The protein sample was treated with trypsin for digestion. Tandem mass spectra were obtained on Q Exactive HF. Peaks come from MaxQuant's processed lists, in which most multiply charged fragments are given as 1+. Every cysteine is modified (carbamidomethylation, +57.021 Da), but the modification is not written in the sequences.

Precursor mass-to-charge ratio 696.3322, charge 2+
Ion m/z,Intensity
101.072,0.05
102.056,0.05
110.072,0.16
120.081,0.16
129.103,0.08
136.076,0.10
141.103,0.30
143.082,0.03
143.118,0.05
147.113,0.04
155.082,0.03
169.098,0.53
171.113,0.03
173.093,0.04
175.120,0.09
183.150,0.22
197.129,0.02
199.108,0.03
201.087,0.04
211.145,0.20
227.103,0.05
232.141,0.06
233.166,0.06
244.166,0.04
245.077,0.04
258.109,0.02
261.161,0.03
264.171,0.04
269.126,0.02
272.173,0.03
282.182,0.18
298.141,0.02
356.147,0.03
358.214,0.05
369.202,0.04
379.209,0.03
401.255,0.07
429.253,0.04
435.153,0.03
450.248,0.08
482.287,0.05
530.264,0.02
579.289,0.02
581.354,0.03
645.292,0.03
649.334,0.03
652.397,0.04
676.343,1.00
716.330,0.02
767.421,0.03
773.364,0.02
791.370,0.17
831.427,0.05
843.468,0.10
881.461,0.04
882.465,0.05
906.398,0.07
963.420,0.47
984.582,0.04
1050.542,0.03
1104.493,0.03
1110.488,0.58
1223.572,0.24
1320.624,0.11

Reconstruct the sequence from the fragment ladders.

With m/z 696.3322 and charge 2+, the precursor has a neutral mass of 1390.650 Da.

y series, reading in from the C-terminus, initial value water plus a proton (19.018):
y1 175.120: +156.102 = R
y2 232.141: +57.021 = G
y3 379.209: +147.068 = F
y4 450.248: +71.039 = A
y5 579.289: +129.041 = E
y6 676.343: +97.054 = P
y7 791.370: +115.027 = D
y8 906.398: +115.028 = D
y9 963.420: +57.022 = G
y10 1110.488: +147.068 = F
y11 1223.572: +113.084 = L/I
y12 1320.624: +97.052 = P
Difference between MH+ and the last y ion: 71.03 = A

The b-ion series, read from the N-terminus, with a start of 1.007 (one proton):
b2 169.098: +168.091 = a gap consistent with A + P
b3 282.182: +113.084 = L/I
b4 429.253: +147.071 = F
b(n) 716.330: +287.077 = a gap (residues unknown)

The peptide comes out as APLFGDDPEAFGR, calculated mass 1390.652 Da. Caveat: nothing in these steps tells L from I.

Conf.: 0.99
Matched peaks:
ion	m/z
imm. E	102.056
imm. F	120.081
a2	141.103
b2	169.098
int. EA-CO	173.093
y1	175.120
int. PL-CO	183.150
int. PE-CO	199.108
int. EA	201.087
int. PL	211.145
int. PE	227.103
y2	232.141
int. LF-CO	233.166
int. LF	261.161
b3-H2O	264.171
b3	282.182
int. PEA	298.141
int. PLF	358.214
y3	379.209
a4	401.255
b4	429.253
int. FGDD	435.153
y4	450.248
int. PLFGD	530.264
y5	579.289
int. PLFGDD	645.292
y6	676.343
b7	716.330
y7-H2O	773.364
y7	791.370
y8	906.398
y9	963.420
y10	1110.488
y11	1223.572
y12	1320.624